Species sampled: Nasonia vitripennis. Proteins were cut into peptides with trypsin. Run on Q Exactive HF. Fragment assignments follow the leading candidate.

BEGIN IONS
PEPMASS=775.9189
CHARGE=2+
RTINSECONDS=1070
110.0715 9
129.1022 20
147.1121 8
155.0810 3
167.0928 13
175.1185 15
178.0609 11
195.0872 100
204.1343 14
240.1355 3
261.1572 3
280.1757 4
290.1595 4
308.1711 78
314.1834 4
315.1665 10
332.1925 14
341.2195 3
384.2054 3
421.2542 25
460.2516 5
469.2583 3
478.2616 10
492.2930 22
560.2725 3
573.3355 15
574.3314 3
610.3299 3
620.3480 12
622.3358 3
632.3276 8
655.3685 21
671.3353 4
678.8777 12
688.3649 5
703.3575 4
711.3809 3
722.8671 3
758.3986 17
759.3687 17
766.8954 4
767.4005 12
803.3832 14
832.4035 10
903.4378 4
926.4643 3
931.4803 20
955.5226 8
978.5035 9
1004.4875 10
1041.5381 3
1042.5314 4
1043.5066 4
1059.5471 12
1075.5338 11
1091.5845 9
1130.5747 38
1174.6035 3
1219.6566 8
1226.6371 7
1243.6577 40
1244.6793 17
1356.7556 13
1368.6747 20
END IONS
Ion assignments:
y1 147.1121
y2 204.1343
y3 332.1925
y4 460.2516
y5 573.3355
y6 688.3649
y7 803.3832
y8 931.4803
y9 1059.5471
y10 1130.5747
y11 1243.6577
y11^2 622.3358
y12 1356.7556
y12^2 678.8777
b2 195.0872
b3 308.1711
b4 421.2542
b5 492.2930
b6 620.3480
b9 978.5035
b10 1091.5845
b11 1219.6566
b11^2 610.3299
y1-H2O 129.1022
y3-H2O 314.1834
y3-NH3 315.1665
y6-NH3 671.3353
y9-H2O 1041.5381
y9-NH3 1042.5314
y11-NH3 1226.6371
b3-H2O 290.1595
a2 167.0928
a3 280.1757
precursor-NH3^2 767.4005
imm(H) 110.0715
Top candidate: GHILAQKDDIQQGK
Confidence: very high
PTMs: none; Precursor mass error: +1.3 ppm; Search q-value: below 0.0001; From protein: GOLD domain-containing protein (100114539, A0A7M7J2I1); Position in protein: 65-78; Species: Nasonia vitripennis; Observed mass: 1549.823 Da